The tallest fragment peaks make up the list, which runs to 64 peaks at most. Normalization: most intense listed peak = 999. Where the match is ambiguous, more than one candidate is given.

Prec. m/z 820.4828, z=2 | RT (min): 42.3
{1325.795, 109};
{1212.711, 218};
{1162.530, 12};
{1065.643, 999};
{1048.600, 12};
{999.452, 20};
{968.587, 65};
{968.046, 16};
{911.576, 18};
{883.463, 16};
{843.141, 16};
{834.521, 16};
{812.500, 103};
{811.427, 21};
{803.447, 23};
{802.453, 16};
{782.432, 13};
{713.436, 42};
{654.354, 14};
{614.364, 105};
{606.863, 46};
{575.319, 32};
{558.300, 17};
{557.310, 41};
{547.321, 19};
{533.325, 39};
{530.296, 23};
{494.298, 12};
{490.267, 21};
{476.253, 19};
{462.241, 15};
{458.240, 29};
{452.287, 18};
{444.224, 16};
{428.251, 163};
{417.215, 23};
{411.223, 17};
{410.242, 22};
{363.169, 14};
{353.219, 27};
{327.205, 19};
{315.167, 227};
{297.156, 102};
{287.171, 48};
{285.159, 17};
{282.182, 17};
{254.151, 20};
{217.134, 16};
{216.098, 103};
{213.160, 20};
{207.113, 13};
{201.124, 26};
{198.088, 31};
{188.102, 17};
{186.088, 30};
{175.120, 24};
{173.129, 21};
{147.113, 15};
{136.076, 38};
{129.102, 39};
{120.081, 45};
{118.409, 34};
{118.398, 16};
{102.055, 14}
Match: NTVLFPGVVVPITAGR (confidence 0.99)
Elemental formula: C76H126N20O20; Calculated mass: 1638.9457 Da; Mass error: +3.2 ppm; Share of listed intensity explained: 81%; Backbone bonds with an ion: 10 of 15; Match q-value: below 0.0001; Source protein: Lon protease (lon, F0RGJ1); Protein positions: 48-63; Species: Cellulophaga lytica; Observed mass: 1638.951 Da; Stretches of unproven order: N1-T2, P11-G15
Annotated peaks: 175.120: y1+ | 614.364: y6+ | 713.436: y7+ | 812.500: y8+ | 911.576: y9+ | 968.587: y10+ | 1065.643: y11+ | 533.325: y11++ | 1212.711: y12+ | 606.863: y12++ | 1325.795: y13+ | 216.098: b2+ | 315.167: b3+ | 428.251: b4+ | 575.319: b5+ | 198.088: b2-H2O+ | 297.156: b3-H2O+ | 410.242: b4-H2O+ | 411.223: b4-NH3+ | 557.310: b5-H2O+ | 188.102: a2+ | 287.171: a3+ | 547.321: a5+ | 173.129: int TV-CO | 201.124: int TV | 213.160: int VL | 254.151: int PGV | 353.219: int PGVV | 452.287: int PGVVV | 120.081: imm F

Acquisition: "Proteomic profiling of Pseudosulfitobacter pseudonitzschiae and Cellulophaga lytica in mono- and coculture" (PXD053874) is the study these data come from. Organisms in this study: Cellulophaga lytica and Pseudosulfitobacter pseudonitzschiae. Cells harvested from RMAR agar plates, lysed in SDS/DTT buffer by sonication, digested using protein aggregation capture on microparticles; nano-LC (nLC1000) Orbitrap Exploris 480 data-dependent MS/MS, label-free quantification with MaxQuant. The sample: material: cells from agar colonies; medium: RMAR agar (1.2% agar). Enzymatic digestion was performed using trypsin. MS2 spectra: HCD, acquired on Orbitrap Exploris 480.